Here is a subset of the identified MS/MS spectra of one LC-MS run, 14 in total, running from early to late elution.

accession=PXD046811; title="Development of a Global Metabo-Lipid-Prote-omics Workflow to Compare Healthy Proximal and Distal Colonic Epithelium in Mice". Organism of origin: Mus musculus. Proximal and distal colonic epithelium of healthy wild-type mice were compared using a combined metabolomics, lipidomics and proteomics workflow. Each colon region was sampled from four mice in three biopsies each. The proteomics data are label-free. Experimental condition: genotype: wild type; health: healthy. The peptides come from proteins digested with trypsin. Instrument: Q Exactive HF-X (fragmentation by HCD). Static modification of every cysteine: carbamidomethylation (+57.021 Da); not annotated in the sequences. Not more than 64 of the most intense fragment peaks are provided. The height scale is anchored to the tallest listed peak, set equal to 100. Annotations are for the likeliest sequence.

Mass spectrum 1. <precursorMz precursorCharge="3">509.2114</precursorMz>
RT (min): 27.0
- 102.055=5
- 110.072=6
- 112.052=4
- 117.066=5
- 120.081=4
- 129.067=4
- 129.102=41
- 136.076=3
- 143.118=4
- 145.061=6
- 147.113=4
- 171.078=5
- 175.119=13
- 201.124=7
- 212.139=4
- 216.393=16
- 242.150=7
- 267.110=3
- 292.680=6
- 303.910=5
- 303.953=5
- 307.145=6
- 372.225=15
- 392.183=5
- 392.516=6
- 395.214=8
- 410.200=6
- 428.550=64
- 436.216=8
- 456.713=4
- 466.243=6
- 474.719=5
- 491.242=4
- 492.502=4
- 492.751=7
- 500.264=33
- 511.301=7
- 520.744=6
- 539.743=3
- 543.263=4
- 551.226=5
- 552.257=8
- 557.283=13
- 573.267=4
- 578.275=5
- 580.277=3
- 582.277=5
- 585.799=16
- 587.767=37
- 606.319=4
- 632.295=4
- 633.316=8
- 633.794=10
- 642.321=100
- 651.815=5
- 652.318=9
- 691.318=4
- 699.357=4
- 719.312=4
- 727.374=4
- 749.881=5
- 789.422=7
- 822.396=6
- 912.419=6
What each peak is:
* 147.113 = y1
* 307.145 = y2
* 582.277 = y4
* 551.226 = y9²⁺
* 267.110 = b2
* 129.102 = y1-H2O
* 102.055 = a1
* 110.072 = imm. H
* 120.081 = imm. F
What it could be:
1. EHSAGSCTNFQCK (fairly confident, 90%)

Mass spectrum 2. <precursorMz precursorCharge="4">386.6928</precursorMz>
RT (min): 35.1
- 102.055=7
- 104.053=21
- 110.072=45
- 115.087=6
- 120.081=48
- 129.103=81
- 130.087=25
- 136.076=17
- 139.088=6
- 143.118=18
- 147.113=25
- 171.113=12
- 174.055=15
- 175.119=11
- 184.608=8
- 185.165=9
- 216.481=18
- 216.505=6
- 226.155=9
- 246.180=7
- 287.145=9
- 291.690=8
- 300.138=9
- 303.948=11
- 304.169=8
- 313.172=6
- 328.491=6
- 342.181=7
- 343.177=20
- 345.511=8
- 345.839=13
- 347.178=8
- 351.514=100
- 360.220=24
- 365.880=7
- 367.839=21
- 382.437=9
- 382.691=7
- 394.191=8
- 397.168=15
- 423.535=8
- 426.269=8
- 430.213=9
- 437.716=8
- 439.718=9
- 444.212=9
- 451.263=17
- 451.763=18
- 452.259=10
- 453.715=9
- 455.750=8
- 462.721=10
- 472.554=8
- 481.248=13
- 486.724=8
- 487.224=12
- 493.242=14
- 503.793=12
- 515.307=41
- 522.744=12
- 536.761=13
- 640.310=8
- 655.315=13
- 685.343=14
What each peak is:
* 147.113 = y1
* 493.242 = y4
* 640.310 = y5
* 437.716 = y7²⁺
* 423.535 = y10³⁺
* 472.554 = y11³⁺
* 129.103 = y1-H2O
* 130.087 = y1-NH3
* 444.212 = b7-NH3²⁺
* 382.437 = parent-NH3⁴⁺
* 102.055 = imm. E
* 104.053 = imm. M
* 110.072 = imm. H
* 120.081 = imm. F
* 382.691 = parent-NH3⁴⁺ iso1
What it could be:
1. KFHEQPHFMNTK (confident, 99%)

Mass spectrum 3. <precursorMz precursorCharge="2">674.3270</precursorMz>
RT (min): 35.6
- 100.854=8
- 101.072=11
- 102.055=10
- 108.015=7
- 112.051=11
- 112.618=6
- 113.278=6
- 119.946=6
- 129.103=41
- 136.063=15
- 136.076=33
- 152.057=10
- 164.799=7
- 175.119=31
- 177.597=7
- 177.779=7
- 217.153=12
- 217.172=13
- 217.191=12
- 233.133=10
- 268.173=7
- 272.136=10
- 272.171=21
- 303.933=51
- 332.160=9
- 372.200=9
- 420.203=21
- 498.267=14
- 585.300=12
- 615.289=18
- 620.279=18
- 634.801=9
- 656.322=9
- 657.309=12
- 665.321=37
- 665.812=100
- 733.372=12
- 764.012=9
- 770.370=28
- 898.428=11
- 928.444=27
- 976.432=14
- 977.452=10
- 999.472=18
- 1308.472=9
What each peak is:
* 175.119 = y1
* 420.203 = y3
* 620.279 = y5
* 733.372 = y6
* 372.200 = b3
* 615.289 = b5
* 928.444 = b8
* 272.136 = y2-NH3
* 665.321 = parent-H2O²⁺
* 665.812 = parent-NH3²⁺
* 102.055 = imm. E
What it could be:
1. NTRNEIAEMNR (confident, 99%)

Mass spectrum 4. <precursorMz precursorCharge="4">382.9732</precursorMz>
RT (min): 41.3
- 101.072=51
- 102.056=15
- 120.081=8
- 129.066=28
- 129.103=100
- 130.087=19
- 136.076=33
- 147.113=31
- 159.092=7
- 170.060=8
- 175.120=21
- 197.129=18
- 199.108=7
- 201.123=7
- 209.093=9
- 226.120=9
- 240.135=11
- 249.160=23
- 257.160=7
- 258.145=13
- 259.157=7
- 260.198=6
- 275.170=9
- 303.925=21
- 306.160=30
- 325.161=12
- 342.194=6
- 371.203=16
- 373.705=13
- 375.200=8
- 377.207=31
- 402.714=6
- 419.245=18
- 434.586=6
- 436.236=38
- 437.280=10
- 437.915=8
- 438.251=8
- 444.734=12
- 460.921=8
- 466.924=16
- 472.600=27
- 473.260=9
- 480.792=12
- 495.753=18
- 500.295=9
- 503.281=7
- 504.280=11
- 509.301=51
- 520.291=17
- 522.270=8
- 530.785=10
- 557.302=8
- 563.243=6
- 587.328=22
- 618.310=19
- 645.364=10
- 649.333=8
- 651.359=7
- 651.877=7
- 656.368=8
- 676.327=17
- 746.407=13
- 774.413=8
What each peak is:
* 147.113 = y1
* 275.170 = y2
* 503.281 = y4
* 618.310 = y5
* 746.407 = y6
* 373.705 = y6²⁺
* 530.785 = y9²⁺
* 587.328 = y10²⁺
* 434.586 = y11³⁺
* 472.600 = y12³⁺
* 129.103 = y1-H2O
* 130.087 = y1-NH3
* 257.160 = y2-H2O
* 258.145 = y2-NH3
* 522.270 = y9-NH3²⁺
* 101.072 = imm. Q
* 102.056 = imm. E
What it could be:
1. INKLNSIKDVEQK (confident, 99%)

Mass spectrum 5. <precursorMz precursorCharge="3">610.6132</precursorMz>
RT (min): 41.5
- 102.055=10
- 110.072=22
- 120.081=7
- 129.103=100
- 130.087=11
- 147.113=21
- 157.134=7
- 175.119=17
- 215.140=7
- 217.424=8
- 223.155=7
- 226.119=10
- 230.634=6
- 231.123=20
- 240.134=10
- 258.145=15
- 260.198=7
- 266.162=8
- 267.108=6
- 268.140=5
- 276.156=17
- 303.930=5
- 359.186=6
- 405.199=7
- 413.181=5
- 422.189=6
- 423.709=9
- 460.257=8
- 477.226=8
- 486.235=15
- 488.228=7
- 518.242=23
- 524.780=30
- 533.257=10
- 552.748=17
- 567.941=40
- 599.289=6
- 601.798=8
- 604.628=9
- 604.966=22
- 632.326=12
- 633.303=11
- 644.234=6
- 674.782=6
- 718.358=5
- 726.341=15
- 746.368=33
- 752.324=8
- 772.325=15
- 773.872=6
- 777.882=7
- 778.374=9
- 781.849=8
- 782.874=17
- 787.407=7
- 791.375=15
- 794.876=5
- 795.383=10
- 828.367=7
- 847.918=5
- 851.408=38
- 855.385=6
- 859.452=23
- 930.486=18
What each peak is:
* 175.119 = y1
* 460.257 = y3
* 230.634 = y3²⁺
* 359.186 = y5²⁺
* 423.709 = y6²⁺
* 488.228 = y7²⁺
* 552.748 = y8²⁺
* 674.782 = y10²⁺
* 781.849 = y12²⁺
* 268.140 = b2
* 726.341 = b6
* 855.385 = b7
* 828.367 = b13²⁺
* 102.055 = imm. E
What it could be:
1. [Gln->pyro-Glu]-QRTLEDEEEQERER (fairly confident, 90%)
Further peaks fit a co-eluting peptide: KHEDFDKAINVQEEK (3+), giving y1 147.113, b2 266.162, y2 276.156, y3 405.199, y4 533.257, y5 632.326, y6 746.368, b6 772.325, y7 859.452, y8 930.486

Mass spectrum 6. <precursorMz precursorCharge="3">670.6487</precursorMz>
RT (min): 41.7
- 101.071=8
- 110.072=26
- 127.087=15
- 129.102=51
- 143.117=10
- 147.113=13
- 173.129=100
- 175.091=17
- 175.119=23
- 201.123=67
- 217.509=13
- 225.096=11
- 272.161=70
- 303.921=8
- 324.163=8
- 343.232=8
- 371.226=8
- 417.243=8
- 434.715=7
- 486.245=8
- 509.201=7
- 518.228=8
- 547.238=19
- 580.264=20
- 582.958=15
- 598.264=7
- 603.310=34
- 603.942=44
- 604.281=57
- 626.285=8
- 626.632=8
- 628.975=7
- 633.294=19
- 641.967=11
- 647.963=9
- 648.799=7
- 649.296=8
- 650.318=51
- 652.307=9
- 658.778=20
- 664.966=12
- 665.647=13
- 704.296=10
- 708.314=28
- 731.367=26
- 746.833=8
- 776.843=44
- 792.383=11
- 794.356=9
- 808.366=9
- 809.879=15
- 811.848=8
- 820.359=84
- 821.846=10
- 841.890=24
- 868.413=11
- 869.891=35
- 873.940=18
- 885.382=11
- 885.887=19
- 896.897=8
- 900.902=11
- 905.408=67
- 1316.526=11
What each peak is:
* 175.119 = y1
* 417.243 = y3
* 603.310 = y5
* 731.367 = y6
* 434.715 = y7²⁺
* 658.778 = y10²⁺
* 708.314 = y11²⁺
* 776.843 = y12²⁺
* 820.359 = y13²⁺
* 869.891 = y14²⁺
* 580.264 = y14³⁺
* 905.408 = y15²⁺
* 603.942 = y15³⁺
* 201.123 = b2
* 272.161 = b3
* 371.226 = b4
* 811.848 = y13-NH3²⁺
* 896.897 = y15-NH3²⁺
* 173.129 = a2
* 343.232 = a4
* 664.966 = parent-NH3³⁺
* 225.096 = SH internal
* 101.071 = imm. Q
* 110.072 = imm. H
* 604.281 = y15³⁺ iso1
What it could be:
1. SLAVSHVCQCHQGELER (confident, 99%)

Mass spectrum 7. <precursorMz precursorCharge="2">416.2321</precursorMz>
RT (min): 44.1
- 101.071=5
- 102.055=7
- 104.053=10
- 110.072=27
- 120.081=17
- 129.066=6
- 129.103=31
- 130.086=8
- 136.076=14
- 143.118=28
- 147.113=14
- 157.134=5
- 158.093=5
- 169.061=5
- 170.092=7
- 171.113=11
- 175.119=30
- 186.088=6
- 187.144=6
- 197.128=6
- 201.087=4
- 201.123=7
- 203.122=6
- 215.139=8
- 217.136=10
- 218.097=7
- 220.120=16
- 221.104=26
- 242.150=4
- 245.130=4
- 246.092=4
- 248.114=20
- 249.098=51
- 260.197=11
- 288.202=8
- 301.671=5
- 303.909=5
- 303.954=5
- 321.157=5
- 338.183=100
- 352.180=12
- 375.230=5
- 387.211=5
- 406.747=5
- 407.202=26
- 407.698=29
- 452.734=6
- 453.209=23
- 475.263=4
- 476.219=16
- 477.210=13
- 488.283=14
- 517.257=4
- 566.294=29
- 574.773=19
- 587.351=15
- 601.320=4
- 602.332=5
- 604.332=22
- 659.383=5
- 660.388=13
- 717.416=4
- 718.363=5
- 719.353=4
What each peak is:
* 147.113 = y1
* 260.197 = y2
* 604.332 = y5
* 717.416 = y6
* 129.103 = y1-H2O
* 130.086 = y1-NH3
* 101.071 = imm. Q
What it could be:
1. GGLTQDLK (fairly confident, 90%)

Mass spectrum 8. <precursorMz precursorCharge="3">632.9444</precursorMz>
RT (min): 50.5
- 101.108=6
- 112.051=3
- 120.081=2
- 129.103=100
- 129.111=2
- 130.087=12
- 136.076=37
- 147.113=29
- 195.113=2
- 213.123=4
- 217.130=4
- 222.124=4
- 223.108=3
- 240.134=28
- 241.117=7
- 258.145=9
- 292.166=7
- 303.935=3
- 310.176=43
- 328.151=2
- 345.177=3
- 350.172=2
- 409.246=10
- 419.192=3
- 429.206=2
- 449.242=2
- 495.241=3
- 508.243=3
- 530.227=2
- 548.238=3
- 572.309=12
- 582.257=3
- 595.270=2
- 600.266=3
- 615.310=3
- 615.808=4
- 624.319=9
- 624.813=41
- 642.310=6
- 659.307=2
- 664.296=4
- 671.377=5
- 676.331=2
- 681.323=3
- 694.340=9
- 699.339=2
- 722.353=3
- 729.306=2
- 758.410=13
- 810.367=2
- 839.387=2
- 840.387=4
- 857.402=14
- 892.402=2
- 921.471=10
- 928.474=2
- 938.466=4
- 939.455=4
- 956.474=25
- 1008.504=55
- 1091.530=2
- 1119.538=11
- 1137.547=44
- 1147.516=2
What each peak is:
* 147.113 = y1
* 495.241 = y5
* 642.310 = y6
* 892.402 = y8
* 292.166 = b2
* 664.296 = b5
* 129.103 = y1-H2O
* 130.087 = y1-NH3
* 101.108 = a1
* 120.081 = imm. F
* 136.076 = imm. Y
What it could be:
1. KYQEDPEDSYFSSSSK (fairly confident, 90%)
Further peaks fit a co-eluting peptide: KESYSVYVYK (2+), giving b2 258.145, y2 310.176, b3 345.177, y3 409.246, b4 508.243, y4 572.309, b5 595.270, y5 671.377, b6 694.340, y6 758.410, b7 857.402, y7 921.471, b8 956.474, y8 1008.504, b9 1119.538, y9 1137.547

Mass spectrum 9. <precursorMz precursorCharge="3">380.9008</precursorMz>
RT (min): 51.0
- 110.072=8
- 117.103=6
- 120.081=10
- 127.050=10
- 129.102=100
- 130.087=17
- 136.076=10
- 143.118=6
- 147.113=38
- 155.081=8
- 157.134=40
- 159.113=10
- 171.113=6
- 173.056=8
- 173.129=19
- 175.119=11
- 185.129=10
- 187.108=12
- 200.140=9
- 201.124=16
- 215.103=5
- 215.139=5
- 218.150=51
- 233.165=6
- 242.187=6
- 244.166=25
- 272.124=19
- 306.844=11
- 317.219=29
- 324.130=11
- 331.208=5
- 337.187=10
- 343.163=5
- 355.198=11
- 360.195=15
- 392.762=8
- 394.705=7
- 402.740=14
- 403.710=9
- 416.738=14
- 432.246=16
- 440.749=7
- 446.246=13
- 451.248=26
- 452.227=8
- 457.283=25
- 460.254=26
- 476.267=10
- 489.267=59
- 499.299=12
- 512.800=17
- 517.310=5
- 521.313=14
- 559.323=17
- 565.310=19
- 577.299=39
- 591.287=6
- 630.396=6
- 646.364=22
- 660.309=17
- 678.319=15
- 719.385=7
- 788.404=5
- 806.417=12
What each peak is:
* 175.119 = y1
* 392.762 = y7²⁺
* 457.283 = y8²⁺
* 521.313 = y9²⁺
* 512.800 = y9-NH3²⁺
* 200.140 = a2
What it could be:
1. VQEIVGALRR (fairly confident, 90%)

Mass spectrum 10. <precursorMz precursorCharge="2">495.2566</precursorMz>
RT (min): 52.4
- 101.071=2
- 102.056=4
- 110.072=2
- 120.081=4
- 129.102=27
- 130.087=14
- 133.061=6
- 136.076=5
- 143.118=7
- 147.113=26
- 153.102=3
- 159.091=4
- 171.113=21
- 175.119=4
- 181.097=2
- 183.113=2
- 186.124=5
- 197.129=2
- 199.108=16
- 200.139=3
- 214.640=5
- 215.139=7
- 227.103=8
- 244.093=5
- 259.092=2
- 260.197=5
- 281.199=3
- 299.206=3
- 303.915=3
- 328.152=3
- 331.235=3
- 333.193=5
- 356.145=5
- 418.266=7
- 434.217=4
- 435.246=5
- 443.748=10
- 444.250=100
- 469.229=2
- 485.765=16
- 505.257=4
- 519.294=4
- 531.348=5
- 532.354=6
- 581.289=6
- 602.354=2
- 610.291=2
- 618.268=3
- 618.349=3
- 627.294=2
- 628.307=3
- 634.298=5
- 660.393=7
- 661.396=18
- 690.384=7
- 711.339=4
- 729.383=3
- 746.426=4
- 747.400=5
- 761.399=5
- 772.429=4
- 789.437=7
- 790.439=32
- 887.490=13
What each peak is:
* 147.113 = y1
* 333.193 = y2
* 519.294 = y4
* 746.426 = y6
* 244.093 = b2
* 129.102 = y1-H2O
* 130.087 = y1-NH3
* 101.071 = imm. Q
* 159.091 = imm. W
What it could be:
1. DQQVSVWK (fairly confident, 90%)

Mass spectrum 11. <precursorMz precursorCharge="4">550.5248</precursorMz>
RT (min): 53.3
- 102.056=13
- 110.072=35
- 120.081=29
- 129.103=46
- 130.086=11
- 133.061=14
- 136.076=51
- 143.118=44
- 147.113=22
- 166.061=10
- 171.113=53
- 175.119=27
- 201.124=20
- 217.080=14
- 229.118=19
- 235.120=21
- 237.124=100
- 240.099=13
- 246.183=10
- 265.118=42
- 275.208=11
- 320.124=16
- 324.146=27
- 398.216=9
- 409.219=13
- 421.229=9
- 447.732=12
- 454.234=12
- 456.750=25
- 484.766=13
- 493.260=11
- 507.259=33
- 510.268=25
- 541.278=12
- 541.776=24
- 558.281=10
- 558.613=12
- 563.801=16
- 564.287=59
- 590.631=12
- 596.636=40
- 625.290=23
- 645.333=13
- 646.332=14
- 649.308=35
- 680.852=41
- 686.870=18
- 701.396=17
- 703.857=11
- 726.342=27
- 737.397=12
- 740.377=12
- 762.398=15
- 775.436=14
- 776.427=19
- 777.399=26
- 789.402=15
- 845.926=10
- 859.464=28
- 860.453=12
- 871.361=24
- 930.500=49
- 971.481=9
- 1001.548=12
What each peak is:
* 147.113 = y1
* 398.216 = y4
* 484.766 = y10²⁺
* 703.857 = y14²⁺
* 777.399 = y15²⁺
* 845.926 = y16²⁺
* 564.287 = y16³⁺
* 596.636 = y17³⁺
* 447.732 = y17⁴⁺
* 265.118 = b2
* 129.103 = y1-H2O
* 130.086 = y1-NH3
* 237.124 = a2
* 110.072 = imm. H
* 120.081 = imm. F
* 136.076 = imm. Y
What it could be:
1. TYFPHFDVSHGSAQVKGHGK (fairly confident, 90%)
Further peaks fit a co-eluting peptide: KRHEMPPHIYAITDTAYR (4+), giving y1 175.119, y3 409.219, y4 510.268, y5 625.290, y6 726.342

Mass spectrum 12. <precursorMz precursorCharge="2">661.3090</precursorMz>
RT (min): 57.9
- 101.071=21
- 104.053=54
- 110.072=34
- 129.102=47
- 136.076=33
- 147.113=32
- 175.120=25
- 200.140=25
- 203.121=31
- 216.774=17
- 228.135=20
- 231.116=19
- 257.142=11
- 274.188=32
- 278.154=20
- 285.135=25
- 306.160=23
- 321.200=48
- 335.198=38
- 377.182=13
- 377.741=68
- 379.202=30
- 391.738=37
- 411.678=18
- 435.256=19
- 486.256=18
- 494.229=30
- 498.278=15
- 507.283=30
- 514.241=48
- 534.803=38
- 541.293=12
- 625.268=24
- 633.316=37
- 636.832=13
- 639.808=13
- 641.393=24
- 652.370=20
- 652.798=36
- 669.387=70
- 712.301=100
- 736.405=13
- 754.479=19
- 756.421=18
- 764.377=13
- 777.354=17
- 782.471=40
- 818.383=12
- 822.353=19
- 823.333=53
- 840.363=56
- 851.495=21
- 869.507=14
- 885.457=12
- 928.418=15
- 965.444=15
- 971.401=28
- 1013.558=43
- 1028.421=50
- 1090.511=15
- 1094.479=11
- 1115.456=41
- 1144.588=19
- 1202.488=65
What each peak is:
* 175.120 = y1
* 274.188 = y2
* 818.383 = y6
* 965.444 = y7
* 1094.479 = y8
* 228.135 = b2
* 200.140 = a2
* 652.798 = parent-NH3²⁺
* 110.072 = imm. H
* 136.076 = imm. Y
What it could be:
1. NLEFYHEDVR (fairly confident, 90%)

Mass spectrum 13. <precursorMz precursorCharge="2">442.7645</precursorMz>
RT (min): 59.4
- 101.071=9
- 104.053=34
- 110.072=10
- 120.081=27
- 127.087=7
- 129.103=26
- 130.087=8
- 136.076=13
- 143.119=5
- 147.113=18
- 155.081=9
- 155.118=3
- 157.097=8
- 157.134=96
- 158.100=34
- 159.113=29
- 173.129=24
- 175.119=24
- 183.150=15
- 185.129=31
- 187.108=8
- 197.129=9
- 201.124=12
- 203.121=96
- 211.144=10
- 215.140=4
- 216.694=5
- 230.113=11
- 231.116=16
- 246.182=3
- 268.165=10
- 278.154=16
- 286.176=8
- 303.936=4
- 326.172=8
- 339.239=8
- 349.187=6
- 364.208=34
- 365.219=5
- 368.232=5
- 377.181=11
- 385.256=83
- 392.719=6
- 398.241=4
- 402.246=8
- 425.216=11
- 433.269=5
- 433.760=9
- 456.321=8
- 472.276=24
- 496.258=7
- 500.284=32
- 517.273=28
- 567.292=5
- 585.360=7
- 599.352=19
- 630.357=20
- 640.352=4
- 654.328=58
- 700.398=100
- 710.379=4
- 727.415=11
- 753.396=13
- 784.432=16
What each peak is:
* 175.119 = y1
* 385.256 = y3
* 500.284 = y4
* 599.352 = y5
* 700.398 = y6
* 185.129 = b2
* 286.176 = b3
* 368.232 = y3-NH3
* 398.241 = y7-H2O²⁺
* 268.165 = b3-H2O
* 157.134 = a2
* 433.760 = parent-H2O²⁺
* 326.172 = DPI internal
What it could be:
1. AITVDPIR (confident, 99%)

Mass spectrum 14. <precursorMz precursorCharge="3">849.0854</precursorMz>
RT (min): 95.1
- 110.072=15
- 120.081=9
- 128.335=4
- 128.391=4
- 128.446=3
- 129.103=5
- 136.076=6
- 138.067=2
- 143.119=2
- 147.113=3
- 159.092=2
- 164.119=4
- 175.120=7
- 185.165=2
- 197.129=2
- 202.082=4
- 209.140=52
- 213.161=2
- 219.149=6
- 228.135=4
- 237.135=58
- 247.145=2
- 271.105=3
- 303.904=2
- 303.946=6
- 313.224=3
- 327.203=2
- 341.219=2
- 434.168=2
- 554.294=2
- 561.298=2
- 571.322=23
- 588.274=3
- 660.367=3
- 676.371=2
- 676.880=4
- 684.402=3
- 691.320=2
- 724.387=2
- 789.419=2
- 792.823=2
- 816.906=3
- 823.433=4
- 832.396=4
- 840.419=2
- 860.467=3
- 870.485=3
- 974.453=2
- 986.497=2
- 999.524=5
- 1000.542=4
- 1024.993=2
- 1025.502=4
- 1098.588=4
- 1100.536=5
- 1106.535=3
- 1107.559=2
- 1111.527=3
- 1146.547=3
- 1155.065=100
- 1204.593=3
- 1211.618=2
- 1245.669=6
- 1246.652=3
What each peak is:
* 175.120 = y1
* 691.320 = y5
* 816.906 = y13²⁺
* 1024.993 = y17²⁺
* 1106.535 = y18²⁺
* 1155.065 = y19²⁺
* 1204.593 = y20²⁺
* 237.135 = b2
* 1146.547 = y19-NH3²⁺
* 209.140 = a2
* 197.129 = VP internal
* 228.135 = NL internal
* 110.072 = imm. H
* 136.076 = imm. Y
* 1025.502 = y17²⁺ iso1
What it could be:
1. HVPYSLSETRLEEALENLCER (fairly confident, 90%)
Further peaks fit a co-eluting peptide: NSSYFVEWIPNNVK (2+), giving y1 147.113, b2 202.082, y5 571.322, y6 684.402, y7 870.485, y8 999.524, y10 1245.669